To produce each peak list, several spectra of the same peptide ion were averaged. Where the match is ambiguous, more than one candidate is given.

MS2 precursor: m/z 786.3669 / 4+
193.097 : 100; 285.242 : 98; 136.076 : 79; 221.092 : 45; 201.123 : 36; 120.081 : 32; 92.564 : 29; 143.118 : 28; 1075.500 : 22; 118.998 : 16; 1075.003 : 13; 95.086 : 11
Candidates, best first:
1. GYATDIEMIGIEDGIVEFHRNNETTSCK	60%
2. something unlisted	40%
Peaks accounted for:
193.097 : 100 <a2>; 285.242 : 98 <?>; 136.076 : 79 <imm. Y>; 221.092 : 45 <b2>; 201.123 : 36 <?>; 120.081 : 32 <imm. F>; 92.564 : 29 <?>; 143.118 : 28 <?>; 1075.500 : 22 <y19^2 isotope>; 118.998 : 16 <?>; 1075.003 : 13 <y19^2>; 95.086 : 11 <?>

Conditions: The material is from Escherichia coli. Fragmentation method: HCD.